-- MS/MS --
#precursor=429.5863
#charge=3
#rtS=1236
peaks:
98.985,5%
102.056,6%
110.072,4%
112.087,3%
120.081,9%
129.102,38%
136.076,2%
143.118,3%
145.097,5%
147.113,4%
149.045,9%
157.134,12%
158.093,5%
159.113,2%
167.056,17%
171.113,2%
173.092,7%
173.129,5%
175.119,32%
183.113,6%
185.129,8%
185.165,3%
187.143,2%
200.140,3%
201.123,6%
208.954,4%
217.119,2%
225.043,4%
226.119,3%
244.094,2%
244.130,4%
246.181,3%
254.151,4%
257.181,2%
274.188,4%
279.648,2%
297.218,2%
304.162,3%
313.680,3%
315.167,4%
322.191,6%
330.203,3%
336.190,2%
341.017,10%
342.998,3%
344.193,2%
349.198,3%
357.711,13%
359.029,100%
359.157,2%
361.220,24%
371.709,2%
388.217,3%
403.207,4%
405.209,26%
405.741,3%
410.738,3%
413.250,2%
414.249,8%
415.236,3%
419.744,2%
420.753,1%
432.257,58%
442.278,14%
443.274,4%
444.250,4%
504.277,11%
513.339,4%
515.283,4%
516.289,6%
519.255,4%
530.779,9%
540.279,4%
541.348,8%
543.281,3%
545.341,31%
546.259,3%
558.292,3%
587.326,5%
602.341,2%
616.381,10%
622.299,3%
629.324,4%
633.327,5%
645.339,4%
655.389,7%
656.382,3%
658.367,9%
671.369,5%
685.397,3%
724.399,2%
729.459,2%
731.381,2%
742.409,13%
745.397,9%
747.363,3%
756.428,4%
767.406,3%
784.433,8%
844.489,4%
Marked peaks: y1 175.12, y2 274.19, y3 361.22, y4 432.26, y5 545.34, y6 616.38, y7 729.46, y8 844.49, b2 200.14, b3 315.17, b5 558.29, b5^2+ 279.65, b6 671.37, b6^2+ 336.19, b7 742.41, b7^2+ 371.71, y1-NH3 158.09, y3-NH3 344.19, y4-H2O 414.25, b2-NH3 183.11, b5-H2O 540.28, b7-H2O 724.40, internal DKD 359.16, imm R-NH3 112.09
Proposed sequence: AKDKDLALASVR
Estimated probability: 0.99
Other possibilities: none found
PTMs: none; Chemical formula: C55H99N17O18; Precursor error: +1.3 ppm; Explained intensity: 31%; Bond coverage: 10 of 11; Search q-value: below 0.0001; Protein's organism: Frankia alni; Precursor neutral mass: 1285.737 Da

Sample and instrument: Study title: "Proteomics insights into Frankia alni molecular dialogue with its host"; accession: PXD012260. Organism(s): Frankia alni ACN14a. Cleaved with trypsin. The instrument was Q Exactive.